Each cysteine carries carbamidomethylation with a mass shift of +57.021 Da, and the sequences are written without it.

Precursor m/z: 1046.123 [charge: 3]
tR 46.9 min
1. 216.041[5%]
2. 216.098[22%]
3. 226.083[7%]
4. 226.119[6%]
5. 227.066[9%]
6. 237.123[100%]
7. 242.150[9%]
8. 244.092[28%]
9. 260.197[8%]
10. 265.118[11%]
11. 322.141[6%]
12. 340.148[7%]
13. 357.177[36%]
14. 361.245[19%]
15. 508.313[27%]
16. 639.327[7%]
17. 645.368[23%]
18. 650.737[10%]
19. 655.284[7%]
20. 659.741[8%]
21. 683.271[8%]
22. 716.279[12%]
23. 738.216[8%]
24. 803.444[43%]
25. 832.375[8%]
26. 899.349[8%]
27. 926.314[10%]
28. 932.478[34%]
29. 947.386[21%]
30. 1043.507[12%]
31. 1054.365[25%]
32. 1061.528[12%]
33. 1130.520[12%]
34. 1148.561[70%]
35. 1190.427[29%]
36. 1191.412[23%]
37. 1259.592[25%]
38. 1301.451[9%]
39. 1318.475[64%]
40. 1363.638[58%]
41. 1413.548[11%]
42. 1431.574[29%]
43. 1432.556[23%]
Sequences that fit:
1. TYGTGTHNDY(ph)QLQDVSQSEEGTHFTIK | probable, 95%
Modified residues: phosphorylation on Y10
Share of listed intensity explained: 82%
Bond coverage: 15 of 26
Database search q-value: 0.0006
From protein: UDP-N-acetylmuramoyl-tripeptide--D-alanyl-D-alanine ligase (murF, P96613)
Organism: Bacillus subtilis
Neutral mass: 3135.347 Da
Order not fixed by the main ion series: T1-Y2, T4-D9, Q13-V15, S16-Q17, G21-T22, I26-K27
Ion assignments: 216.04 = imm. Y(ph) | 216.10 = SQ internal | 237.12 = a2 | 242.15 = QL internal | 244.09 = QD internal | 260.20 = y2 | 265.12 = b2 | 322.14 = b3 | 357.18 = LQD internal | 361.25 = y3 | 508.31 = y4 | 645.37 = y5 | 650.74 = b11-H2O++ | 659.74 = b11++ | 716.28 = b12++ | 803.44 = y7 | 932.48 = y8 | 947.39 = b9 | 1043.51 = y9-H2O | 1061.53 = y9 | 1148.56 = y10 | 1190.43 = b10 | 1259.59 = y11-NH3 | 1301.45 = b11-NH3 | 1318.48 = b11 | 1363.64 = y12 | 1413.55 = b12-H2O | 1431.57 = b12

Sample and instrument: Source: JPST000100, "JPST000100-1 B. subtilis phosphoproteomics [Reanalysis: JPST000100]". The material is from Bacillus subtilis. Sample details: extract: phosphopeptide enrichment. Peptides were generated by digestion with trypsin. Acquired on TripleTOF 5600.